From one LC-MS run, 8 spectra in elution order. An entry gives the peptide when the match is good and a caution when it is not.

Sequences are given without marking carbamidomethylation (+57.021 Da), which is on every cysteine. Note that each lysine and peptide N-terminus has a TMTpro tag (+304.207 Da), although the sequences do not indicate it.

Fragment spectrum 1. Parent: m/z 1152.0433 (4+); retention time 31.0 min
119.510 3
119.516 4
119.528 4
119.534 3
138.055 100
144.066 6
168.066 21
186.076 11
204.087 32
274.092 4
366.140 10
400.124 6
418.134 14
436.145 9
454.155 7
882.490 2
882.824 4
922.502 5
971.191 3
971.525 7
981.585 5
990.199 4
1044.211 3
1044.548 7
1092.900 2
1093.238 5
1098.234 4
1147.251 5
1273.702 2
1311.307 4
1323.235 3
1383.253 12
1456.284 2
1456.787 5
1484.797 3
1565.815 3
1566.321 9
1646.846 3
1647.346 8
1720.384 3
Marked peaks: -
Peptide matches: no reliable match

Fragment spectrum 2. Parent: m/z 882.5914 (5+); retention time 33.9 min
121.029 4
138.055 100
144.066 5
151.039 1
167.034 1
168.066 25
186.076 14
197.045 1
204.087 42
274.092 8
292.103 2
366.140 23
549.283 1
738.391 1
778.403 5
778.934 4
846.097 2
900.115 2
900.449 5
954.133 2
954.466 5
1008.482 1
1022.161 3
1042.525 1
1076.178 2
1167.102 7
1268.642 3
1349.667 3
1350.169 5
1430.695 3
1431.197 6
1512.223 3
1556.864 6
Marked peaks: -
Peptide matches: not identified

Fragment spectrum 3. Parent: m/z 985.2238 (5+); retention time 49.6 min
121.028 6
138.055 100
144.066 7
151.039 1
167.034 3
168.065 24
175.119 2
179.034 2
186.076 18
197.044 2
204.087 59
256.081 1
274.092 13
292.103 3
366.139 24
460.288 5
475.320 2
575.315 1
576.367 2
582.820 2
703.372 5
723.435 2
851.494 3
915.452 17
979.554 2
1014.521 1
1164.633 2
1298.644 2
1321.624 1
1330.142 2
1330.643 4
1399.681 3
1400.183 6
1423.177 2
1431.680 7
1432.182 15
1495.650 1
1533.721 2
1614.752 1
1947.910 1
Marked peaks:
ion	m/z
y1 +R	175.119
y4 +TAI	460.288
y5 +D	575.315
y6 +Q	703.372
y8 +PD	915.452
y9 +V	1014.521
y13	1495.650
b2 +GL	475.320
b3 +T	576.367
b4 +F	723.435
b5 +Q	851.494
b6 +Q	979.554
b8 +NA	1164.633
ox HexNAc fragment	138.055
ox HexNAc fragment	144.066
ox HexNAc-2H2O	168.065
ox HexNAc-H2O	186.076
ox HexNAc	204.087
ox NeuAc-H2O	274.092
ox NeuAc	292.103
ox HexHexNAc	366.139
Y0++	1330.142
Y1++	1431.680
Y0++ 13C	1330.643
Y1++ 13C	1432.182
Peptide matches:
  GLTFQQNASSM[+15.9949]CVPDQDTAIR plus an N-glycan near 2263 Da; its composition is open | 90%

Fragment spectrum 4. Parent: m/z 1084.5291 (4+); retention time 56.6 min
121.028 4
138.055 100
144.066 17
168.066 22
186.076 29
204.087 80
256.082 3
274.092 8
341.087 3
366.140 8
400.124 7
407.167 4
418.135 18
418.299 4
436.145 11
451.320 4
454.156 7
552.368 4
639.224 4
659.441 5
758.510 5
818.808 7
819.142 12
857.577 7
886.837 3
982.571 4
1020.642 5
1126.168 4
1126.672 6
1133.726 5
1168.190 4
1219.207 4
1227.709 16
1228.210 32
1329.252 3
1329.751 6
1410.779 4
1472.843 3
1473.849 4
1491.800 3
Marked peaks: -
Peptide matches: unassigned

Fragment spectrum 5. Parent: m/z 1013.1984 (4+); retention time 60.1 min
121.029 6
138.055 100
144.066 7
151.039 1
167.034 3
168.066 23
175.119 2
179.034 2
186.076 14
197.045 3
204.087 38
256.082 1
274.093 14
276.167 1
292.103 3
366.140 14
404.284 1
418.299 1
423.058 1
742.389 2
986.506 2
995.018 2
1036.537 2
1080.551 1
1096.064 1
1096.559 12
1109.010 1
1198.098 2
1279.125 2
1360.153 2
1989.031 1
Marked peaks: -
Peptide matches: unassigned

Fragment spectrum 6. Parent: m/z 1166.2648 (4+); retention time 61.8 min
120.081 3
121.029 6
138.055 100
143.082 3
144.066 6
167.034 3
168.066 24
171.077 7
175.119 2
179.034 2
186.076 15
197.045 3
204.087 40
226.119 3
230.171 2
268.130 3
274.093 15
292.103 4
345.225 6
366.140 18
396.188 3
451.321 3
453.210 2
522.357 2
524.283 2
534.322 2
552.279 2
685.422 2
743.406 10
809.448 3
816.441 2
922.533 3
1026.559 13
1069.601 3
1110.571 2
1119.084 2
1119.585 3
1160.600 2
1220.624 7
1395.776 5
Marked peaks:
ion	m/z
y1 +K	451.321
y2 +A	522.357
y3 +Y	685.422
ox HexNAc fragment	138.055
ox HexNAc fragment	144.066
ox HexNAc-2H2O	168.066
ox HexNAc-H2O	186.076
ox HexNAc	204.087
ox NeuAc-H2O	274.093
ox NeuAc	292.103
ox HexHexNAc	366.140
Y0++	1119.084
Y1++	1220.624
immonium F	120.081
Y0++ 13C	1119.585
Peptide matches:
  VDLEDFENNTAYAK plus an N-glycan near 2425 Da; its composition is open | 90%

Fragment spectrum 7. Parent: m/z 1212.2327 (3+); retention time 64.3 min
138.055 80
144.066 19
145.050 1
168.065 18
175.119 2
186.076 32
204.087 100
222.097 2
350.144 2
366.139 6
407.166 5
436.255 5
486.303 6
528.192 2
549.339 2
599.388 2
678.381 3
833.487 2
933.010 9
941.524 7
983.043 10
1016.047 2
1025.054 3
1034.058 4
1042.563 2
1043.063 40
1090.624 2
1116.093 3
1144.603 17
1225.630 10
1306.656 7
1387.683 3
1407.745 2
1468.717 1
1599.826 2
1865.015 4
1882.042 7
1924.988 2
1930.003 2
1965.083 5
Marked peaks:
ion	m/z
y1 +R	175.119
y4 +PTL	486.303
y5 +L	599.388
y7 +SF	833.487
y10 +GSL	1090.624
b1 +M	436.255
b2 +I	549.339
b3 +E	678.381
ox HexNAc fragment	138.055
ox HexNAc fragment	144.066
ox HexNAc-2H2O	168.065
ox HexNAc-H2O	186.076
ox HexNAc	204.087
ox HexHexNAc	366.139
ox Hex2HexNAc	528.192
Y0++	941.524
Y1++	1043.063
Y1+Fuc++	1116.093
Y2++	1144.603
Y3++	1225.630
Y4++	1306.656
Y5++	1387.683
Y0	1882.042
Peptide matches:
  MIENGSLSFLPTLR carrying about 1753 Da of N-glycan of unsettled composition | 90%

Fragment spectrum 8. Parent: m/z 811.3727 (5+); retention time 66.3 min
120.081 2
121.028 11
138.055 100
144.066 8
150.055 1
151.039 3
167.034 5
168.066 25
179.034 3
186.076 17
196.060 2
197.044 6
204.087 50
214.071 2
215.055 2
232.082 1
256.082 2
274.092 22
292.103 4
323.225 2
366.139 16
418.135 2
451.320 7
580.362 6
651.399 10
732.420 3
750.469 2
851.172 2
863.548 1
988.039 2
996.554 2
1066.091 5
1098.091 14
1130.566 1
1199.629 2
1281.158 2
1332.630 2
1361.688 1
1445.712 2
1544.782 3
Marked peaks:
ion	m/z
y1 +K	451.320
y2 +E	580.362
y3 +A	651.399
y4 +V	750.469
y5 +L	863.548
ox HexNAc fragment	138.055
ox HexNAc fragment	144.066
ox HexNAc-2H2O	168.066
ox HexNAc-H2O	186.076
ox HexNAc	204.087
ox HexHexNAc	366.139
Y0++	996.554
Y1++	1098.091
Y2++	1199.629
Y4++	1361.688
immonium F	120.081
Peptide matches:
  NM[+15.9949]TLFSDLVAEK carrying about 2061 Da of N-glycan of unsettled composition | 90%

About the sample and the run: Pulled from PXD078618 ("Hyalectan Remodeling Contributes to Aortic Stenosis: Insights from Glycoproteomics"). Species sampled: Homo sapiens. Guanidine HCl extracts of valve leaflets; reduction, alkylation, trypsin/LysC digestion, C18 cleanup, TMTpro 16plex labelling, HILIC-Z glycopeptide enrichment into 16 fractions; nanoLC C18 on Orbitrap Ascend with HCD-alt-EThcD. Sample conditions: material: aortic valve leaflet; extract: guanidine HCl extract, glycopeptide enriched (HILIC-Z); multiplexed groups: control valve, noncalcified and calcified regions of diseased valve, pooled reference. Protein digestion was performed with trypsin. These are HCD spectra acquired on Orbitrap Ascend.